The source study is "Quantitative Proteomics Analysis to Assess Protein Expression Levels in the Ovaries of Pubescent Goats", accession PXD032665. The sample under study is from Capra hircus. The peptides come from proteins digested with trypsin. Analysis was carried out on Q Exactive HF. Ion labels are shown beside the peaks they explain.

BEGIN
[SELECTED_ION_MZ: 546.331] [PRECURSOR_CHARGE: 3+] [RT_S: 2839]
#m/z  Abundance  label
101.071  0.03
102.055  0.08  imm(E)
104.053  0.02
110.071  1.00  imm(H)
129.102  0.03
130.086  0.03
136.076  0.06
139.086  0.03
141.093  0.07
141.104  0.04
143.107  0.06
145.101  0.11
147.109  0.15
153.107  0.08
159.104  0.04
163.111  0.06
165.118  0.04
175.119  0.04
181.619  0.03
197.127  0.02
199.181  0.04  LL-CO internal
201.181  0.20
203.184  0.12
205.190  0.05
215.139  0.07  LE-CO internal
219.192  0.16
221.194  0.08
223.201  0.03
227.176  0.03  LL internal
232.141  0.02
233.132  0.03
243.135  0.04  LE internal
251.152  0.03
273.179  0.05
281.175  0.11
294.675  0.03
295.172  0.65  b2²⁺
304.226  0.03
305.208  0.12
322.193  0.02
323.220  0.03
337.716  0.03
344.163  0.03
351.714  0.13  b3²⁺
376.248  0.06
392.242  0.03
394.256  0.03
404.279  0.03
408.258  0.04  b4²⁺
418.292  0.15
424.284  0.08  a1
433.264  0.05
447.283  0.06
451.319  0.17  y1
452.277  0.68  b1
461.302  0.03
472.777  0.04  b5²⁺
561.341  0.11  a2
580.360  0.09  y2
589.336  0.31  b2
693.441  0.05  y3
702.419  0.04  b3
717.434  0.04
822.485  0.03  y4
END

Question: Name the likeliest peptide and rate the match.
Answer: [iTRAQ8plex]-FHLLELEK[iTRAQ8plex] (prob. 0.99)

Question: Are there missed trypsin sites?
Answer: No.

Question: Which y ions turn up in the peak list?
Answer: y1, y2, y3 and y4.